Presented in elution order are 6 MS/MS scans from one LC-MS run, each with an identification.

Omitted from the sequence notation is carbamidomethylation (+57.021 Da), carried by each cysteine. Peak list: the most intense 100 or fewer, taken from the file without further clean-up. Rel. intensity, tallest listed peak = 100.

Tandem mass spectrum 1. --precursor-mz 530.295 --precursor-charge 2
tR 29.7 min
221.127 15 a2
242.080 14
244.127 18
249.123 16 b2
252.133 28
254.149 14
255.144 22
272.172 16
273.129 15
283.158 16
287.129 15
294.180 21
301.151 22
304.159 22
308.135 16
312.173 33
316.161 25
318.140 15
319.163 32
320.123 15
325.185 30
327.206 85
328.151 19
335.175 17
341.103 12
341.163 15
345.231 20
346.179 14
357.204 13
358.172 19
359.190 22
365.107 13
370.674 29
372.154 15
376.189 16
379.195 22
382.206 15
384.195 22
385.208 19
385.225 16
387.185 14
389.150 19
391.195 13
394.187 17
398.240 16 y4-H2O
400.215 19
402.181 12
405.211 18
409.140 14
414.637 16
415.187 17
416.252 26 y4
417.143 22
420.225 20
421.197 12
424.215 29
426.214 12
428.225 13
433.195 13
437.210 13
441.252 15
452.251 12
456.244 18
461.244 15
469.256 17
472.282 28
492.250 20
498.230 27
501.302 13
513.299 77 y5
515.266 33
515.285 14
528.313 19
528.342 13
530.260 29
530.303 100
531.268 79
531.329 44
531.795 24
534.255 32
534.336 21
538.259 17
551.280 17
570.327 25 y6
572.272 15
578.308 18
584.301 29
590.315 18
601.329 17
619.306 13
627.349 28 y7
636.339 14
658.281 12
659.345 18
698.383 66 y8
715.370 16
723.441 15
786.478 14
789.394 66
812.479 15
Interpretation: FTIAGGPPATK - 90%
Modifications: none
Intensity explained: 12%

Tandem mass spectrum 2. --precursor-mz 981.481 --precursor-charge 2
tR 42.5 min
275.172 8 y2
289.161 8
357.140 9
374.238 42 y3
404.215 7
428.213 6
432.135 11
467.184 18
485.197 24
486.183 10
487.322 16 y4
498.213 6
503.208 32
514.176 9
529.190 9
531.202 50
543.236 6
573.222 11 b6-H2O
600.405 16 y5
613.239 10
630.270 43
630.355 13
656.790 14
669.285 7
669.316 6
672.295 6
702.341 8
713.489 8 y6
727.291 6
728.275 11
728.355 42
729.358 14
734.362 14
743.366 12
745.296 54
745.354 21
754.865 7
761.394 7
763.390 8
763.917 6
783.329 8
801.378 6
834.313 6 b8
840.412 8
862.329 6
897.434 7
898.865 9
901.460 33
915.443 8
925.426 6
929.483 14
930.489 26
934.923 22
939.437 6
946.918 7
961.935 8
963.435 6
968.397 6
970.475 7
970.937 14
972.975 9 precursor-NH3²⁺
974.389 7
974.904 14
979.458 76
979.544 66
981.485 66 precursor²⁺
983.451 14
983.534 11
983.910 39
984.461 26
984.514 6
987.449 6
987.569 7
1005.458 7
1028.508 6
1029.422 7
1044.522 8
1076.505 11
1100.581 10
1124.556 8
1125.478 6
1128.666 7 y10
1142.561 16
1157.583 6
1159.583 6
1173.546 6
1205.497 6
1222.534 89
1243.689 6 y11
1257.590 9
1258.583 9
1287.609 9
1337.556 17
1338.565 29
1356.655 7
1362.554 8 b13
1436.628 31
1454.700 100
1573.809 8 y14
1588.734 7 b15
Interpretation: TASESDQDSDNVILIVQK - 90%
Modifications: none
Intensity explained: 14%

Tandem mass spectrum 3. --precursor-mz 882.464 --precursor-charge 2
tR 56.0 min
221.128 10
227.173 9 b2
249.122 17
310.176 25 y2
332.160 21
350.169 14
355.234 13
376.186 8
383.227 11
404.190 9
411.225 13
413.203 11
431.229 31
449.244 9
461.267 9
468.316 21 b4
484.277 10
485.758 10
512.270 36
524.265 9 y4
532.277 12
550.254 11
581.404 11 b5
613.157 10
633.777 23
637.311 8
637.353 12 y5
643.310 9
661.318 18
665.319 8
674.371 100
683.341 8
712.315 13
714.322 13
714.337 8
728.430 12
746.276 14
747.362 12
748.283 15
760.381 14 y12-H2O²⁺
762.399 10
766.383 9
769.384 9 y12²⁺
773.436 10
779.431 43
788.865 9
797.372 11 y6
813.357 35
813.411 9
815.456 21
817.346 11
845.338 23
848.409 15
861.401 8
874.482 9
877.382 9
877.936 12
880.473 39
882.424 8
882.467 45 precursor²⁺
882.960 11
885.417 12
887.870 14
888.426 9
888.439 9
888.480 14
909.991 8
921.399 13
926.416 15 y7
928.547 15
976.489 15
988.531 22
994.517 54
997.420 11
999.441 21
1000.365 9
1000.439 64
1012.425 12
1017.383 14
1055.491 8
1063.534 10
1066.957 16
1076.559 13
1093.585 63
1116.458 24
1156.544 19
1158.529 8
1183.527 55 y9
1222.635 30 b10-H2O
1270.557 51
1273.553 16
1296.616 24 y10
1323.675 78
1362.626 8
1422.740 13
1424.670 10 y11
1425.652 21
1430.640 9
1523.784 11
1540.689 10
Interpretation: LLLQIEQECLDVYK - 90%
Modifications: only the fixed ones
Intensity explained: 17%

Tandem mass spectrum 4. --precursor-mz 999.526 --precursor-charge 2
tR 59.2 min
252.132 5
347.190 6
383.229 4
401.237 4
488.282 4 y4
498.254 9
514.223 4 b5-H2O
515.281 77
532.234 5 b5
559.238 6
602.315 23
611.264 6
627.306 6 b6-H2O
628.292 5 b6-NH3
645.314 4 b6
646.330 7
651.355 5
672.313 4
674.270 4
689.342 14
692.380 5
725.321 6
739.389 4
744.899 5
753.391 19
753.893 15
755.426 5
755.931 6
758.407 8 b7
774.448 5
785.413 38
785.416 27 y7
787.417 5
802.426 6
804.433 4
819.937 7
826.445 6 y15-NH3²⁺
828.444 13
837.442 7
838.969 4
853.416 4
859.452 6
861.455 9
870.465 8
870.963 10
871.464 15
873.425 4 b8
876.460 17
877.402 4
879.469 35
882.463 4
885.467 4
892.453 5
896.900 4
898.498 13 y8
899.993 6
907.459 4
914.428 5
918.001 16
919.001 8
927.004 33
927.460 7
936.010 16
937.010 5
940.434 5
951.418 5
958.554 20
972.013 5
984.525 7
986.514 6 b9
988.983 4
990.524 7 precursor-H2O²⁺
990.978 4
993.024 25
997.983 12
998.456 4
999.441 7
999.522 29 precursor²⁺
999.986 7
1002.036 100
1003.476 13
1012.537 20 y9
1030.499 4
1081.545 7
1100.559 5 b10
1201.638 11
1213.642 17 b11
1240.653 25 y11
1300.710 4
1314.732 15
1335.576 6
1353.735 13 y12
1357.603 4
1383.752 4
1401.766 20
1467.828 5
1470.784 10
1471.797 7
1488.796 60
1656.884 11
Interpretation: NSQTTLLDLNLPAEAIER - 90%
Modifications: none
Intensity explained: 18%

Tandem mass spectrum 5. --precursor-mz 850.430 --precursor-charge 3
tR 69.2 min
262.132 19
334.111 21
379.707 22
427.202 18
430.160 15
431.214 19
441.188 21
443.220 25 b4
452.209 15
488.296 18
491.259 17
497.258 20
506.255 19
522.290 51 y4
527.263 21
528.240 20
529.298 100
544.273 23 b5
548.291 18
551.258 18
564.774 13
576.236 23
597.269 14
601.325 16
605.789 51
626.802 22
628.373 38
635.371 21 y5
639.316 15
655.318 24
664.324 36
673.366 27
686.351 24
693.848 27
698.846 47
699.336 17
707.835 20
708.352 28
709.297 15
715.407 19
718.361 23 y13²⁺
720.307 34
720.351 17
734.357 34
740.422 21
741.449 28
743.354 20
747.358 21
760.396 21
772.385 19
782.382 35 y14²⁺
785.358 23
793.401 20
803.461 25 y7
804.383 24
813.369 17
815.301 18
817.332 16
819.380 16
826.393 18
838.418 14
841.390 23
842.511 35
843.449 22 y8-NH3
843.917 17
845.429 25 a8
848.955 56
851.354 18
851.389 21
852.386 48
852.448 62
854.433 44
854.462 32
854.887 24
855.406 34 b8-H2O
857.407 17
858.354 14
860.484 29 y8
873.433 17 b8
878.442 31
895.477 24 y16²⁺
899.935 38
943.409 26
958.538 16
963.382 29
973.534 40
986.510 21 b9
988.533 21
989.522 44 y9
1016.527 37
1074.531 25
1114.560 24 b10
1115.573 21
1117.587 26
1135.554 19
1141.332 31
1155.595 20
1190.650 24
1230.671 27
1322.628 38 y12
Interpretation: SNLQTSELLQIGEM(ox)EGPALDLFK - 99%
Modifications: oxidation on M14
Intensity explained: 19%

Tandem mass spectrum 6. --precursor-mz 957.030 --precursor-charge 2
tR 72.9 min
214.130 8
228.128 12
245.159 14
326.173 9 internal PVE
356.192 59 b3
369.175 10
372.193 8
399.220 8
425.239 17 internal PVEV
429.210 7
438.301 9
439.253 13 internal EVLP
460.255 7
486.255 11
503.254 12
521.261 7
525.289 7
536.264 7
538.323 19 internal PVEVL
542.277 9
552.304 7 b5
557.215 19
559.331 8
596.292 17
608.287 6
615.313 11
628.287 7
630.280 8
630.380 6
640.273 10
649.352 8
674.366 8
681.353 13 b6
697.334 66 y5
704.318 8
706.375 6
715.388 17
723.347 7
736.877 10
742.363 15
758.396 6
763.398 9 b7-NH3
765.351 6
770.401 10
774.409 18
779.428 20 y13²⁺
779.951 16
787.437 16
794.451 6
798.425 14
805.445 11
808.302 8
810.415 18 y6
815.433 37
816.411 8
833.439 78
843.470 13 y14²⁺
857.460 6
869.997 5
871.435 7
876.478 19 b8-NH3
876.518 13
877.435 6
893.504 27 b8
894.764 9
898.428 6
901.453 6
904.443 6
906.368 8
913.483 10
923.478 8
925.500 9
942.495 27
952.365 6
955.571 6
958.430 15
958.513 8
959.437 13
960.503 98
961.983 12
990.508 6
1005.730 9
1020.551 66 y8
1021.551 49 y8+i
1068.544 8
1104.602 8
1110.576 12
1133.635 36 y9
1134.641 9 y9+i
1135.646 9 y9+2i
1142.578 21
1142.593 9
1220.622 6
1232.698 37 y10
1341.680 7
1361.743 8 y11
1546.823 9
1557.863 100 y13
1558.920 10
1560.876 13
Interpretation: NLQPVEVLPLLPYFDR - 99%
Modifications: none
Intensity explained: 40%

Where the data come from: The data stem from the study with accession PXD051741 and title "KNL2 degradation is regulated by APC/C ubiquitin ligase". Material from Arabidopsis thaliana was analysed. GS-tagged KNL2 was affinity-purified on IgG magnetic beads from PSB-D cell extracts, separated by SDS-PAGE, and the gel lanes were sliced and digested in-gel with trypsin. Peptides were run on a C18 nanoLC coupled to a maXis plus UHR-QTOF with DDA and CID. Sample details: extract: IgG bead affinity purification, in-gel tryptic digest. Proteins were cut into peptides with trypsin. Mass spectrometer used: maXis.